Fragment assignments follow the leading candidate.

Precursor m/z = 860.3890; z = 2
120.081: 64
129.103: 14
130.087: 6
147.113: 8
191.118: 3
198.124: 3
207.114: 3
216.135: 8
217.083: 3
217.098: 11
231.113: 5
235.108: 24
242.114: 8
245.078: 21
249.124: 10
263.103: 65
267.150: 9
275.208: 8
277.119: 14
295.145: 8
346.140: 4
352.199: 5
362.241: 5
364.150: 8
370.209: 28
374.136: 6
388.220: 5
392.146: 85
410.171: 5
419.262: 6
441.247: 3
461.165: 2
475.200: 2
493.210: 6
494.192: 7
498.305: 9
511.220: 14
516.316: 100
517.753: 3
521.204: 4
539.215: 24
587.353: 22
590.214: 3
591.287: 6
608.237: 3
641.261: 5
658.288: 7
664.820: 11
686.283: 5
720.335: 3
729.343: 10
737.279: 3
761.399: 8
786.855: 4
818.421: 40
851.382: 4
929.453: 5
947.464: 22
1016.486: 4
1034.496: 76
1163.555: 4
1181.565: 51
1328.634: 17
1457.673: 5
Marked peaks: y_1 +K = 147.113; y_2 +K = 275.208; y_3 +S = 362.241; y_4 +G = 419.262; y_5 +P = 516.316; y_6 +A = 587.353; y_7 +C[Propionamide] = 761.399; y_8 +G = 818.421; y_9 +E = 947.464; y_10 +S = 1034.496; y_10^2 = 517.753; y_11 +F = 1181.565; y_11^2 = 591.287; y_12 +F = 1328.634; y_12^2 = 664.820; y_13 +E = 1457.673; y_13^2 = 729.343; y_14^2 +D = 786.855; b_2 +FD = 263.103; b_3 +E = 392.146; b_4 +F = 539.215; b_5 +F = 686.283; y_1-H2O = 129.103; y_1-NH3 = 130.087; y_5-H2O = 498.305; y_9-H2O = 929.453; y_10-H2O = 1016.486; y_11-H2O = 1163.555; y_13-H2O^2 = 720.335; b_3-H2O = 374.136; b_4-H2O = 521.204; a_2 = 235.108; a_3 = 364.150; a_4 = 511.220; a_5 = 658.288; prec-H2O^2 = 851.382; internal SK-H2O = 198.124; internal SK = 216.135; internal SE = 217.083; internal PGS = 242.114; internal DE = 245.078; internal EF-CO = 249.124; internal FF-CO = 267.150; internal EF = 277.119; internal FF = 295.145; internal PGSK = 370.209; F immonium = 120.081
Putative peptide: FDEFFSEGC[Propionamide]APGSKK (90%)
Modified residues: propionamide on C9; Elemental formula: C77H110N18O25S; Mass error: +1.4 ppm; Matched intensity: 92%; Protein match: Serotransferrin (TF, P02787); Location: 495-509; Taxon: Homo sapiens; Order not shown by the fragments: none

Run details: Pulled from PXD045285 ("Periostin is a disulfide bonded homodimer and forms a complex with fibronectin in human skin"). The sample material stems from Homo sapiens. Protein cleavage by trypsin. Spectra were recorded on Orbitrap Eclipse using HCD fragmentation.